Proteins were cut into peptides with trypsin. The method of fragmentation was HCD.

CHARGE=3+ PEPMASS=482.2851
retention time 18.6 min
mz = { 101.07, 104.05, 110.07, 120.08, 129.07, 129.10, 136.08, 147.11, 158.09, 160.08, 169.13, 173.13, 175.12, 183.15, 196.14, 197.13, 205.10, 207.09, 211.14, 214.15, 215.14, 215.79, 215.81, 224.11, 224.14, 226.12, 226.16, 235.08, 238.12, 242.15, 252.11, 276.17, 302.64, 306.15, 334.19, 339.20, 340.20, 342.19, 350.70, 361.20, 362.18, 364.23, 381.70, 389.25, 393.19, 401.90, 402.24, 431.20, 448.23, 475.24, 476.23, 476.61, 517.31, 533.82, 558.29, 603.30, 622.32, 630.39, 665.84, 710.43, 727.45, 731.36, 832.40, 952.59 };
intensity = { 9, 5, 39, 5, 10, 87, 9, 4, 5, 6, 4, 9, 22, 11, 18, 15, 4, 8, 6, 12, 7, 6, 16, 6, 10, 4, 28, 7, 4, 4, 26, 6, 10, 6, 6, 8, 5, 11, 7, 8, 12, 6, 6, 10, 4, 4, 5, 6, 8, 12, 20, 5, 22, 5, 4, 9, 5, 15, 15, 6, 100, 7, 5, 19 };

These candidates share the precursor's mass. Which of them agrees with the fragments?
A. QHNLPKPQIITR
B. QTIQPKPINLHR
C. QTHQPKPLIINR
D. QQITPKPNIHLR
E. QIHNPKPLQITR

The answer is E. How many b and y ions does each candidate match? 7 for A, 1 for B, 2 for C, 1 for D and 10 for E.

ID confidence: very strong, 99%
Peak labels: 101.07 [a(1)] | 110.07 [immonium H] | 158.09 [y(1)-17] | 175.12 [y(1)] | 183.15 [internal PL-28] | 197.13 [internal IT-18] | 211.14 [internal PL] | 214.15 [a(2)] | 215.14 [internal IT] | 224.11 [internal HN-28] | 224.14 [b(2)-18] | 226.16 [internal PK] | 238.12 [b(4)-18^2+] | 242.15 [b(2)] | 252.11 [internal HN] | 276.17 [y(2)] | 339.20 [internal PLQ] | 340.20 [internal NPK] | 350.70 [b(6)-18^2+] | 361.20 [b(3)-18] | 362.18 [b(3)-17] | 364.23 [y(6)^2+] | 389.25 [y(3)] | 401.90 [y(10)^3+] | 475.24 [b(4)-18] | 476.23 [b(4)-17] | 476.61 [parent-17^3+] | 517.31 [y(4)] | 533.82 [y(9)^2+] | 630.39 [y(5)] | 727.45 [y(6)] | 952.59 [y(8)]